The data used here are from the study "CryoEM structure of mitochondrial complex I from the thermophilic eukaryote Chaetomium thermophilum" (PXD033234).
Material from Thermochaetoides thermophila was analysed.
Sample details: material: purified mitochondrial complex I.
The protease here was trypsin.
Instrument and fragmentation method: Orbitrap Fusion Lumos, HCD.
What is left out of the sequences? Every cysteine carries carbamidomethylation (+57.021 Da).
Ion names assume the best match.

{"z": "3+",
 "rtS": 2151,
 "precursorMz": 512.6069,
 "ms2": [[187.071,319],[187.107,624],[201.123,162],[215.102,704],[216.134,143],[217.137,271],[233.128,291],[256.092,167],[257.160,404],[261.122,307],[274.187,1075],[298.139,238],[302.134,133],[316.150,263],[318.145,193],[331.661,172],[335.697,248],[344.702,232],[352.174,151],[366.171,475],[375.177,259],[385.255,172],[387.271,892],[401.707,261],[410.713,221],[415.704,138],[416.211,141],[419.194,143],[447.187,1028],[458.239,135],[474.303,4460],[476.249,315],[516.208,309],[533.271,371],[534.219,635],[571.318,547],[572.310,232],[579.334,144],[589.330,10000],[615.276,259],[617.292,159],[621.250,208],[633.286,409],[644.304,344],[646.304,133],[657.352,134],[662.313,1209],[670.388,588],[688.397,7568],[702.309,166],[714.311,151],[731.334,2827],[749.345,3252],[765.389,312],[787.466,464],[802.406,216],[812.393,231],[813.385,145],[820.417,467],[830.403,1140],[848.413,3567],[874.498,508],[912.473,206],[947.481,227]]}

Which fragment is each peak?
{"274.187": "y(2) +VR", "387.271": "y(3) +L", "474.303": "y(4) +S", "589.330": "y(5) +D", "688.397": "y(6) +V", "344.702": "y(6) 2+", "787.466": "y(7) +V", "874.498": "y(8) +S", "216.134": "b(2) +KS", "476.249": "b(4) +PY", "533.271": "b(5) +G", "662.313": "b(6) +E", "331.661": "b(6) 2+", "749.345": "b(7) +S", "375.177": "b(7) 2+", "848.413": "b(8) +V", "947.481": "b(9) +V", "257.160": "y(2)-NH3", "571.318": "y(5)-H2O", "670.388": "y(6)-H2O", "335.697": "y(6)-H2O 2+", "458.239": "b(4)-H2O", "644.304": "b(6)-H2O", "731.334": "b(7)-H2O", "366.171": "b(7)-H2O 2+", "830.403": "b(8)-H2O", "415.704": "b(8)-H2O 2+", "820.417": "a(8)", "187.071": "internal GE", "187.107": "internal SV", "201.123": "internal SL", "215.102": "internal VD", "233.128": "internal PY-CO", "261.122": "internal PY", "298.139": "internal ESV-H2O", "302.134": "internal VDS", "316.150": "internal ESV", "318.145": "internal PYG", "447.187": "internal PYGE", "534.219": "internal PYGES", "633.286": "internal PYGESV"}

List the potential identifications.
KSPYGESVVDSLVR, probability 0.99

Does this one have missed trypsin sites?
Missed cleavage count: 1; located after K1.

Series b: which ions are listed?
b2, b4, b5, b6, b7, b8 and b9.